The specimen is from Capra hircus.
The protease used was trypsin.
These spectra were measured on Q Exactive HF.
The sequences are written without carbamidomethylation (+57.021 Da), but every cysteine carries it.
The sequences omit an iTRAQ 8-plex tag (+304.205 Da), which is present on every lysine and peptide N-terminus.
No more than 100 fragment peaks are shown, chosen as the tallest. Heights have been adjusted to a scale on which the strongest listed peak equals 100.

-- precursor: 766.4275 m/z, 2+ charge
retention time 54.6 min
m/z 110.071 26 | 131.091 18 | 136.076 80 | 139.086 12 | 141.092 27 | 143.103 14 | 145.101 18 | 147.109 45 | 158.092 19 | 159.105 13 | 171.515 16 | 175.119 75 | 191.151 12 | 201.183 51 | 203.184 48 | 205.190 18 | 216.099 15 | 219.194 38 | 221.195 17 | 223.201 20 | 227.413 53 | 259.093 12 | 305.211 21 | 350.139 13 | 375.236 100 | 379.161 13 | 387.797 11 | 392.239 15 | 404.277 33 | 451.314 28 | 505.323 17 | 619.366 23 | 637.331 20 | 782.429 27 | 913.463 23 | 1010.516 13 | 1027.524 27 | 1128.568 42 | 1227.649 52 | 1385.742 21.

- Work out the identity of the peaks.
  175.119 → y1
375.236 → y3
637.331 → y5
913.463 → y7
1027.524 → y8
1128.568 → y9
404.277 → b1
505.323 → b2
619.366 → b3
782.429 → b4
158.092 → y1-NH3
216.099 → internal TN
379.161 → internal TNY
136.076 → imm Y
305.211 → intact tag

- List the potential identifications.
  VTNYIFDSLR
Probability: 90%

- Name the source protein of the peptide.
  TBC1 domain family member 15 (TBC1D15, A0A452G7E4), residues 253 to 262 (shared; other genes: 3).

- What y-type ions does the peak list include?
  y1, y3, y5, y7, y8 and y9.